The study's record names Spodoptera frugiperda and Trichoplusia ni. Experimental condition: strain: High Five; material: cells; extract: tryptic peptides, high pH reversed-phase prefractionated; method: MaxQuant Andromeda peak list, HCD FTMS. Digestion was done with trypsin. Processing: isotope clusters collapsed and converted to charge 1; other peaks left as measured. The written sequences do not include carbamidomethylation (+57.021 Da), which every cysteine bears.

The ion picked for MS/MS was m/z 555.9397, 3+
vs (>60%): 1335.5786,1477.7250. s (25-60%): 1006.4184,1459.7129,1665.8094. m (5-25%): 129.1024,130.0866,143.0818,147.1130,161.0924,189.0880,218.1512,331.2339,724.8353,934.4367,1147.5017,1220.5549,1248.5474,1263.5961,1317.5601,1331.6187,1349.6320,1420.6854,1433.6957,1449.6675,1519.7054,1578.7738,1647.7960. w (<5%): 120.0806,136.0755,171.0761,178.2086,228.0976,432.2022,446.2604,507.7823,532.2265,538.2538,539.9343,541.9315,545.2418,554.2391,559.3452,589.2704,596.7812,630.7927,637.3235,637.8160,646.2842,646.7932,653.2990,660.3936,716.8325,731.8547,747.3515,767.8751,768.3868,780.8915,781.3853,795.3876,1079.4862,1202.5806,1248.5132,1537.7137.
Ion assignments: y1 +K at 147.1130 | y2 +A at 218.1512 | y3 +L at 331.2339 | y4 +D at 446.2604 | y5 +L at 559.3452 | y6 +T at 660.3936 | y11²⁺ at 637.3235 | y13 +GF at 1477.7250 | y14 +T at 1578.7738 | b2 +ST at 189.0880 | b9 at 1006.4184 | b11 +TL at 1220.5549 | b12 +D at 1335.5786 | b14 +LA at 1519.7054 | y1-H2O at 129.1024 | y1-NH3 at 130.0866 | y13-H2O at 1459.7129 | y14-H2O²⁺ at 780.8915 | y14-NH3²⁺ at 781.3853 | b2-H2O at 171.0761 | b3-H2O at 228.0976 | b12-H2O at 1317.5601 | a2 at 161.0924 | prec at 1665.8094 | immonium F at 120.0806 | immonium Y at 136.0755
Possible identities:
  STGFALIYDTLDLAK with a calcium ion in place of two protons (+37.947 Da); the site is not settled (0.90)
Protein's organism: Spodoptera frugiperda; Measured neutral mass: 1664.797 Da